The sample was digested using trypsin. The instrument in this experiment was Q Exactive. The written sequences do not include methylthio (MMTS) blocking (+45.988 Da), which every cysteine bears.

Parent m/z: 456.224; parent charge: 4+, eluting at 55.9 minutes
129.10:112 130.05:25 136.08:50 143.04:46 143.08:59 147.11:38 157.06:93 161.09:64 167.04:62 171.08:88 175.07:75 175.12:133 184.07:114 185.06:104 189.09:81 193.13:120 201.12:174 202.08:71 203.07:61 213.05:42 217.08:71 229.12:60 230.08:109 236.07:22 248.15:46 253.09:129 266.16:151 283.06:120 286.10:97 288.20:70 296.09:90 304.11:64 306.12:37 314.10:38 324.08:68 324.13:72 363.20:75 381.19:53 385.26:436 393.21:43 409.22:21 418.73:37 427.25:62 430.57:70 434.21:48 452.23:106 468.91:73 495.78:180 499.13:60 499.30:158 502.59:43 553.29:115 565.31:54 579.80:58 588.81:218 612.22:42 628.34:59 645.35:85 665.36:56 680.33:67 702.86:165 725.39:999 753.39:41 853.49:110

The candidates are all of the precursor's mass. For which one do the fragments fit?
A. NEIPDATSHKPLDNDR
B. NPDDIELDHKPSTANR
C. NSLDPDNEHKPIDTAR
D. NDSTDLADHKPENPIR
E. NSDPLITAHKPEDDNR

Choice D, NDSTDLADHKPENPIR. Number of matched b and y ions: 1 for A, 1 for B, 2 for C, 20 for D and 4 for E.

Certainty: 0.99
Identified fragments: {"725.39": "y6", "385.26": "y3", "588.81": "y10++", "495.78": "y8++", "201.12": "internal DL-CO", "702.86": "y12++", "499.30": "y4", "266.16": "internal HK", "175.12": "y1", "253.09": "internal DH", "193.13": "y3++", "553.29": "y9++", "853.49": "y7", "230.08": "b2", "452.23": "internal ADHK", "185.06": "internal DS-H2O", "286.10": "internal DST-H2O", "171.08": "internal ST-H2O", "645.35": "y11++", "189.09": "internal ST", "175.07": "internal DS-CO", "363.20": "y6++", "468.91": "y12+++", "324.13": "internal ADH", "217.08": "internal TD", "202.08": "a2", "288.20": "y2", "430.57": "y11+++", "304.11": "internal DST", "161.09": "internal ST-CO", "427.25": "y7++", "203.07": "internal DS", "229.12": "internal DL", "628.34": "y5", "579.80": "y10-H2O++", "381.19": "internal DHK", "502.59": "y13+++", "213.05": "b2-NH3", "753.39": "y13++", "418.73": "y7-NH3++"}